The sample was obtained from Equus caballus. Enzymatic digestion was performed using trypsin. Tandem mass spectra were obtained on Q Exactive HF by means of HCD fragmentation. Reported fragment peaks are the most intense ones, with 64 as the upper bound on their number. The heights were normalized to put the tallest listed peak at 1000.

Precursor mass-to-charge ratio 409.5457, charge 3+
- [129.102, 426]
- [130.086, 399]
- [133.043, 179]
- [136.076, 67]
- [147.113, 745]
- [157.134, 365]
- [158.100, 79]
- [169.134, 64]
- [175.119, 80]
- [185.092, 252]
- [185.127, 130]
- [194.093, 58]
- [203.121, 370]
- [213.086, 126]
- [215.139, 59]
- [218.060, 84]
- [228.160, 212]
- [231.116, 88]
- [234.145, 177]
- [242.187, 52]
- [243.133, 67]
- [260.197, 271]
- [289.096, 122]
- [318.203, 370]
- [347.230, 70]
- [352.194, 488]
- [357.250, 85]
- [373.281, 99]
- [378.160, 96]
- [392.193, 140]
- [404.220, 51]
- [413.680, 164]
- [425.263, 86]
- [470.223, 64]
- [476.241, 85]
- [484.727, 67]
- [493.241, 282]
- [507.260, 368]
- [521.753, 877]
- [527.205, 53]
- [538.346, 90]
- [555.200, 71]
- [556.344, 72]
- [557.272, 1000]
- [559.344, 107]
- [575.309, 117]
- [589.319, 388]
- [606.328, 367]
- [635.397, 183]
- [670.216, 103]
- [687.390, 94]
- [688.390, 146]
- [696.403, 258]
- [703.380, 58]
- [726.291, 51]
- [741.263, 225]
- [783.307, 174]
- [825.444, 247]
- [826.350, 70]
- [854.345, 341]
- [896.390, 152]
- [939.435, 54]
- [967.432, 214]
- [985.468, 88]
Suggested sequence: IAGC(+57.02)EHE(+57.02)LLK 75%; alternatively IAGC(+57.02)EH(+57.02)ELLK 15%
Measured neutral mass: 1225.615 Da
Labelled peaks (best match): 129.102 (y1-H2O); 130.086 (y1-NH3); 133.043 (imm(C(cam))); 147.113 (y1); 157.134 (a2); 185.127 (b2); 218.060 (internal GC(+57.02)); 242.187 (y2-H2O); 260.197 (y2); 289.096 (internal AGC(+57.02)); 373.281 (y3); 404.220 (y6-H2O 2+); 484.727 (y7-NH3 2+); 493.241 (y7 2+); 521.753 (y8 2+); 557.272 (y9 2+); 559.344 (y4); 696.403 (y5); 825.444 (y6); 826.350 (a7); 854.345 (b7); 939.435 (a8); 967.432 (b8); 985.468 (y7)